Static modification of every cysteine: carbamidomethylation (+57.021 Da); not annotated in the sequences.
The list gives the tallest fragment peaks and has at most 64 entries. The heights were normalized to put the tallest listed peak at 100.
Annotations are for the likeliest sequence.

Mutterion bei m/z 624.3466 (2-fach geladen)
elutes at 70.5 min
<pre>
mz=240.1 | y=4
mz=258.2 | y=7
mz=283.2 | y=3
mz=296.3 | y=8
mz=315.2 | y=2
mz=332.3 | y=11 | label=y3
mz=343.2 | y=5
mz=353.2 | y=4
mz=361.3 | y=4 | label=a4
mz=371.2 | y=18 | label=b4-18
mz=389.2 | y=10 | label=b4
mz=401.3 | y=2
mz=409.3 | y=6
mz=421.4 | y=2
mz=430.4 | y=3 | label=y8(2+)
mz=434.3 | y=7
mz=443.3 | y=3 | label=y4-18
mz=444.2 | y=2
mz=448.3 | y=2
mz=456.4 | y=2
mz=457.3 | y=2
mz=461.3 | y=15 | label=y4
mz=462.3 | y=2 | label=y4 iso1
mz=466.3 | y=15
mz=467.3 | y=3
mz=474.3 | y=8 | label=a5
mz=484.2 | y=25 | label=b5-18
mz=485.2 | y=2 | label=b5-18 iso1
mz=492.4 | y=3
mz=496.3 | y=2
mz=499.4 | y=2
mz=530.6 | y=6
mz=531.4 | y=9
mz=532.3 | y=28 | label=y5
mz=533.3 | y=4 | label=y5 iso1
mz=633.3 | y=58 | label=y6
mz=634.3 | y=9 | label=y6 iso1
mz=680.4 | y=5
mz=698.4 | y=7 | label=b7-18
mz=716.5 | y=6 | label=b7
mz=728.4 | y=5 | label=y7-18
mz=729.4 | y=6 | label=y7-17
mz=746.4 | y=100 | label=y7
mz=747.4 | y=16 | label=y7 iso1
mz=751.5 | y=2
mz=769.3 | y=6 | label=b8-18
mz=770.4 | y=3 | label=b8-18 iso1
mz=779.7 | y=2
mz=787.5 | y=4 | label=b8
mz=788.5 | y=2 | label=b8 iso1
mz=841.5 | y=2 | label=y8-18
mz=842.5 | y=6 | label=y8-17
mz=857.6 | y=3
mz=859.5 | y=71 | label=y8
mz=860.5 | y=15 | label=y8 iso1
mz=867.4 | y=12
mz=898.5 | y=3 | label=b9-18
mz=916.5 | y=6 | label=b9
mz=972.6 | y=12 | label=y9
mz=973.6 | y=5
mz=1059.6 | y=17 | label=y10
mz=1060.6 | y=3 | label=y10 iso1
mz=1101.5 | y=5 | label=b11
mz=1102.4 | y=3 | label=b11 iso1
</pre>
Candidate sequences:
* TSSIIITAEGQK (tentative)
* TSSILITAEGQK (tentative)
Observed mass: 1246.679 Da

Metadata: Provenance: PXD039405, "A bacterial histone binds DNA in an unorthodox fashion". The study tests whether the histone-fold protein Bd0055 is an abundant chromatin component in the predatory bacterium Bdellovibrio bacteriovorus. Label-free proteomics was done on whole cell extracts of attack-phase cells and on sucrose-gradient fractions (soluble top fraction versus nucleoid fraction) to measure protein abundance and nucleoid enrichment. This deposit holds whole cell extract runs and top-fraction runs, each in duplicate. Sample conditions: organism: Bdellovibrio bacteriovorus; material: cells; extract: sucrose gradient top fraction (soluble cytosolic proteins); method: LTQ Orbitrap Velos, CID, 120 min stepped gradient. Protease used: trypsin. Fragmentation was carried out by CID. Fragment m/z values are accurate only to about 0.5.